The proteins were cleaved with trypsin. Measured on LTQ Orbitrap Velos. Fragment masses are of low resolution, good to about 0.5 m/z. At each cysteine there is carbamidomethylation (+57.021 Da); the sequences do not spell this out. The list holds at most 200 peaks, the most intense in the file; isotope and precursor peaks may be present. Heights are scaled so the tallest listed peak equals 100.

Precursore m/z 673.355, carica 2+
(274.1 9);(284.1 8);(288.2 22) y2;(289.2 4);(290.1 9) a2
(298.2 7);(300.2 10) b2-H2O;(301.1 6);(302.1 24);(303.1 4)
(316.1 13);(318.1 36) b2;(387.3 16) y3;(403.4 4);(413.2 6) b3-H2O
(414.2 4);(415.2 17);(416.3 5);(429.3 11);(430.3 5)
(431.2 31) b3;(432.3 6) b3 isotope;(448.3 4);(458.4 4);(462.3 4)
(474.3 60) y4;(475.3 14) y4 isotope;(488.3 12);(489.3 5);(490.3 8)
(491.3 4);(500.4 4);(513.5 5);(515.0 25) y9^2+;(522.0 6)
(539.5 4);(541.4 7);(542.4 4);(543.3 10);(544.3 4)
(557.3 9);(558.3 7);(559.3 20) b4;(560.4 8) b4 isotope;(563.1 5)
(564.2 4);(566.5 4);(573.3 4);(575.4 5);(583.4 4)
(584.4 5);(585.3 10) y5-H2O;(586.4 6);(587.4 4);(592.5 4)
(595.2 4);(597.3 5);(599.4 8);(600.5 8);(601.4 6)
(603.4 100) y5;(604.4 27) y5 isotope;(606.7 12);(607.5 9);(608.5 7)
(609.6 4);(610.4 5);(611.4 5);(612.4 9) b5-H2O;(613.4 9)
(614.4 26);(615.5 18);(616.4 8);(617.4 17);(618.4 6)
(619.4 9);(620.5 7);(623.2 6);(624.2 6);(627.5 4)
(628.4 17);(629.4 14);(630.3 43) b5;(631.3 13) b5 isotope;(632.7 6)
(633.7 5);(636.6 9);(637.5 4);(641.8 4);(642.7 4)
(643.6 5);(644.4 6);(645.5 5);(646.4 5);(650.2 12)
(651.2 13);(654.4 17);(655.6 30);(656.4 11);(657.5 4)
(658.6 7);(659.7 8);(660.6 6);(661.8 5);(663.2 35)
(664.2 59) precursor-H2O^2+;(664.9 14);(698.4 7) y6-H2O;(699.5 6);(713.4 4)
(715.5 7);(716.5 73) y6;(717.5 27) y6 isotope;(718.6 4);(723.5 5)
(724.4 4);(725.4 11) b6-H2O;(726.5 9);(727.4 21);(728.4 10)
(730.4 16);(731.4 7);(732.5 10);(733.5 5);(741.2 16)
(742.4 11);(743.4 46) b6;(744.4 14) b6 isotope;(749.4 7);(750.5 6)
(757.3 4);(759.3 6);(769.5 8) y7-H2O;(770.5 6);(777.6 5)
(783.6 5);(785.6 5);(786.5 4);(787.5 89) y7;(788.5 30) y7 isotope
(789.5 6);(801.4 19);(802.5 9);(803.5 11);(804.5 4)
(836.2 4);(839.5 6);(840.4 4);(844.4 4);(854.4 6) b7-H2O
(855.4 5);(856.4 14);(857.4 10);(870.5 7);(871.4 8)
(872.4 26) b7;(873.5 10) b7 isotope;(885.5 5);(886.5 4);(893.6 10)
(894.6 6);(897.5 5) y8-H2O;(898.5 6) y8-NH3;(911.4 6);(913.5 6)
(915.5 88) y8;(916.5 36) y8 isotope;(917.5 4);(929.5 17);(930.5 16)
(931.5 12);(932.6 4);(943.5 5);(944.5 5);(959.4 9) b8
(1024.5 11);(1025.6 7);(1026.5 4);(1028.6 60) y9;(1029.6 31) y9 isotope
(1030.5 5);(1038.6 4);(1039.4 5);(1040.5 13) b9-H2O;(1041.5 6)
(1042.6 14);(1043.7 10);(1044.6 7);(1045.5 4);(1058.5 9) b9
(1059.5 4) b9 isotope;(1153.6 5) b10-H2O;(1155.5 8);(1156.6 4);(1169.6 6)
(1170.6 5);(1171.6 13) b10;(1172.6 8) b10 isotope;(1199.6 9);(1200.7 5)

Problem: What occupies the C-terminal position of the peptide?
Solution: It is arginine (R).

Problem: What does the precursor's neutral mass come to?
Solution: By the relation M = (m/z − 1.00728) × 2, M is 1344.695 Da.

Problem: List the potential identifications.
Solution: DW(+15.99)LQAIESVIR
Conf.: 0.90
Also possible: none in contention

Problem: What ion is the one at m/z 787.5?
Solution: The ion observed at m/z 787.5 is y7. It represents the last 7 residues (AIESVIR), charge 1+.

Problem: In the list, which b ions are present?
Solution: b2, b3, b4, b5, b6, b7, b8, b9 and b10.

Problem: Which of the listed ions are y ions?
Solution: y2, y3, y4, y5, y6, y7, y8 and y9.